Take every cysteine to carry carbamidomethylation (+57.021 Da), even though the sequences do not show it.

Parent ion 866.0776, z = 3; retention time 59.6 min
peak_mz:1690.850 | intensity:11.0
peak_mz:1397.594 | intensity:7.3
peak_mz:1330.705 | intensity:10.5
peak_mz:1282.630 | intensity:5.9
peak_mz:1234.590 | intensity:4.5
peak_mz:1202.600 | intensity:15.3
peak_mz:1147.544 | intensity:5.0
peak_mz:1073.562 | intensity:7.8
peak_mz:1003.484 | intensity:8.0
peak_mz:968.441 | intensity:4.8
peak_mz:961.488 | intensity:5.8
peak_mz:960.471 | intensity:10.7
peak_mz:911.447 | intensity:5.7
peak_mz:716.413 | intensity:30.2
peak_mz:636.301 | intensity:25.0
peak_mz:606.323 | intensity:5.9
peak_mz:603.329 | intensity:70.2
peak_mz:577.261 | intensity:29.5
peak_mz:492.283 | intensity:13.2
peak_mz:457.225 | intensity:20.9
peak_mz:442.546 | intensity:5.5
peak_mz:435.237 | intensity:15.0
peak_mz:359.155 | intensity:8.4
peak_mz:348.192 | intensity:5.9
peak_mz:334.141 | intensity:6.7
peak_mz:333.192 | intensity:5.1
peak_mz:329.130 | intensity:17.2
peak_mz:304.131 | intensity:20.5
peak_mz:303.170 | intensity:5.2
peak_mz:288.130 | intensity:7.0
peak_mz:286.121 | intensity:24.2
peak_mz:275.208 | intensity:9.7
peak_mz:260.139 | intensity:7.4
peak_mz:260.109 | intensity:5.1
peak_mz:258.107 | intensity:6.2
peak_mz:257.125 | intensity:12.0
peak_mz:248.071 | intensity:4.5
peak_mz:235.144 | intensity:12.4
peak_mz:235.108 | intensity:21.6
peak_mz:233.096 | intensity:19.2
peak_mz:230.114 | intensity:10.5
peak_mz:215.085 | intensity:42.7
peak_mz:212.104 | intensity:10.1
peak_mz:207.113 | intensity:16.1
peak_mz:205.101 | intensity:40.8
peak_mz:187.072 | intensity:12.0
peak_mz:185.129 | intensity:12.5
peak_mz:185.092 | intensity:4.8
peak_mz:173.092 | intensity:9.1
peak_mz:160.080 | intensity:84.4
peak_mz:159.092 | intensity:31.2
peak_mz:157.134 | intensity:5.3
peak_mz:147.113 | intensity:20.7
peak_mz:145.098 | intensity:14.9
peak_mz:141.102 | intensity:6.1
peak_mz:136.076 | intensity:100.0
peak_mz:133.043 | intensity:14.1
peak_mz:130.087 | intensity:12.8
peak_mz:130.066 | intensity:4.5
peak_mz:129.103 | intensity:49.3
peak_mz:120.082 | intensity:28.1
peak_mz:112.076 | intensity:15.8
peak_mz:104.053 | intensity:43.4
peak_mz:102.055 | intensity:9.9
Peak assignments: 147.113: y1+, 275.208: y2+, 435.237: y3+, 603.329: y5+, 716.413: y6+, 960.471: y8+, 1073.562: y9+, 1202.600: y10+, 1330.705: y11+, 1690.850: y14+, 1003.484: y16++, 233.096: b2+, 304.131: b3+, 129.103: y1-H2O+, 130.087: y1-NH3+, 215.085: b2-H2O+, 286.121: b3-H2O+, 205.101: a2+, 212.104: TAG-H2O internal, 230.114: TAG internal, 258.107: AGE internal, 329.130: PAC internal, 359.155: TAGE internal, 457.225: PACK internal, 102.055: Imm-E, 104.053: Imm-M, 133.043: Imm-C(cam), 159.092: Imm-W
Sequence: MTAGETWESCIKEIEDLPACKK (confidence 99%)
Elemental formula: C110H178N28O38S3 | Error: +3.5 ppm | Backbone bonds with an ion: 13 of 21 | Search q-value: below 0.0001 | Protein: Putative peptidase (ygeY, A0A0B7GUD4) | Precursor neutral mass: 2595.211 Da

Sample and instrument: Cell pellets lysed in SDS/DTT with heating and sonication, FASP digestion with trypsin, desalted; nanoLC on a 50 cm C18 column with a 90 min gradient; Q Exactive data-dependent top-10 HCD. Sample conditions: material: cell pellet. The protein sample was treated with trypsin for digestion. Note that the instrument was Q Exactive.